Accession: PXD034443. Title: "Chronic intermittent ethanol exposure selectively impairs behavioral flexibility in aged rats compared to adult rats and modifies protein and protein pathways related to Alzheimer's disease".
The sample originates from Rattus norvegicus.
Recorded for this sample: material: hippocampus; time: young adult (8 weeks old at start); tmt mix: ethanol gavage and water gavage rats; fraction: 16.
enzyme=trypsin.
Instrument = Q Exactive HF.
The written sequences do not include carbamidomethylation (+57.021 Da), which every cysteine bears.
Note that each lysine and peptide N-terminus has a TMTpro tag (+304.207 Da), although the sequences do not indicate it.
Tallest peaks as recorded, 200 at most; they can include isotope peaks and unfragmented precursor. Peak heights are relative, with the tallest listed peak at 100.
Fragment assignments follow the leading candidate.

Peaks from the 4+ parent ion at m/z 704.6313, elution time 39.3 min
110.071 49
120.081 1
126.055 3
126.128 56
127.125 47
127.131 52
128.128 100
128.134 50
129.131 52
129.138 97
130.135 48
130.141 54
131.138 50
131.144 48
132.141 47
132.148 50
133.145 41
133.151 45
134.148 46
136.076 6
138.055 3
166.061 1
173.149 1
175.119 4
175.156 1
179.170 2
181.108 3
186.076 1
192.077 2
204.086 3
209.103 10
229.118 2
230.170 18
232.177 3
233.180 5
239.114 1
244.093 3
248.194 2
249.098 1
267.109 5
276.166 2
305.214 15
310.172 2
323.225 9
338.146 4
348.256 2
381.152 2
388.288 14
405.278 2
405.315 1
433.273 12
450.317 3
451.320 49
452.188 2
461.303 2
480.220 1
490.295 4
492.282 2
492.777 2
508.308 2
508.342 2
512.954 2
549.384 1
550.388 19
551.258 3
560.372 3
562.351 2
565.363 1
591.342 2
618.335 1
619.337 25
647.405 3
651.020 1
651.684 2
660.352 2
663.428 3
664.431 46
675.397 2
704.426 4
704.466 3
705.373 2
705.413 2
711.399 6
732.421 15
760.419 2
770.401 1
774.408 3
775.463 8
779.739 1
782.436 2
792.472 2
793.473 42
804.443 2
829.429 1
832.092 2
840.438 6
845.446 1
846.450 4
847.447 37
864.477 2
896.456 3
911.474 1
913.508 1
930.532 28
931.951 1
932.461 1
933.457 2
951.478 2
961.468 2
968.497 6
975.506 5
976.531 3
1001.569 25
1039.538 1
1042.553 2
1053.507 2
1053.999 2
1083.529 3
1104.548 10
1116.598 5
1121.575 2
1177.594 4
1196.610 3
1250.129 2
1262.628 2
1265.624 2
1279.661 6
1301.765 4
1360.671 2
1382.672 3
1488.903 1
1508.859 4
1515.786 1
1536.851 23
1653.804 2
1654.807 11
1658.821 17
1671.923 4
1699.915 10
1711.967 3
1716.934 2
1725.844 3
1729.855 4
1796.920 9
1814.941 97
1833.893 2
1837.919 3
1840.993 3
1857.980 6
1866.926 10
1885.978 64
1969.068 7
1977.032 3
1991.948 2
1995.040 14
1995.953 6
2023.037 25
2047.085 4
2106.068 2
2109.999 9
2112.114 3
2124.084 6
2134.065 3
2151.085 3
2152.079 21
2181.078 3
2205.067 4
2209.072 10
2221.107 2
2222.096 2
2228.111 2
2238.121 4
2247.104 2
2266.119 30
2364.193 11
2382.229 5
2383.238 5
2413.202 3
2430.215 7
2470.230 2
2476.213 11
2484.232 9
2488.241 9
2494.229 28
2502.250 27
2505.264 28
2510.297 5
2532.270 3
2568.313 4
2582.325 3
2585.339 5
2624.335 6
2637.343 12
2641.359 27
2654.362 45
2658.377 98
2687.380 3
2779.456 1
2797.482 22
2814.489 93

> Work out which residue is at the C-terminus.
It is lysine (K).

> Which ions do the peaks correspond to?
110.071 -> imm(H), 126.128 -> reporter, 127.125 -> reporter, 127.131 -> reporter, 128.128 -> reporter, 128.134 -> reporter, 129.131 -> reporter, 129.138 -> reporter, 130.135 -> reporter, 130.141 -> reporter, 131.138 -> reporter, 131.144 -> reporter, 132.141 -> reporter, 132.148 -> reporter, 133.145 -> reporter, 133.151 -> reporter, 134.148 -> reporter, 136.076 -> imm(Y), 181.108 -> internal-AH-28, 209.103 -> internal-AH, 229.118 -> internal-LD, 239.114 -> internal-HE-28, 244.093 -> internal-DQ, 249.098 -> internal-HE-18, 267.109 -> internal-HE, 305.214 -> whole tag, 338.146 -> internal-AHE, 381.152 -> internal-HEN, 405.278 -> a1, 433.273 -> b1, 451.320 -> y1, 452.188 -> internal-AHEN, 480.220 -> internal-HENV, 490.295 -> b2, 492.282 -> y6-18^2+, 492.777 -> y6-17^2+, 550.388 -> y2, 562.351 -> internal-EK, 591.342 -> a3, 619.337 -> b3, 647.405 -> y3-17, 664.431 -> y3, 704.426 -> a4, 711.399 -> internal-KYD, 732.421 -> b4, 760.419 -> b8-17^2+, 775.463 -> y4-18, 782.436 -> internal-KYDA, 793.473 -> y4, 840.438 -> internal-EKYD, 847.447 -> b5, 913.508 -> y5-17, 930.532 -> y5, 975.506 -> b6, 976.531 -> y11-17^2+, 1001.569 -> y6, 1042.553 -> y12^2+, 1104.548 -> b7, 1116.598 -> y7, 1262.628 -> y8-17, 1279.661 -> y8, 1508.859 -> a8, 1536.851 -> b8, 1671.923 -> a9, 1699.915 -> b9, 1711.967 -> y9, 1796.920 -> b10-18, 1814.941 -> b10, 1840.993 -> y10, 1857.980 -> a11, 1885.978 -> b11, 1969.068 -> y11, 1995.040 -> a12, 2023.037 -> b12, 2124.084 -> a13, 2134.065 -> b13-18, 2152.079 -> b13, 2238.121 -> a14, 2266.119 -> b14

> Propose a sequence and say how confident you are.
QGELDQEKYDAHENVK 99%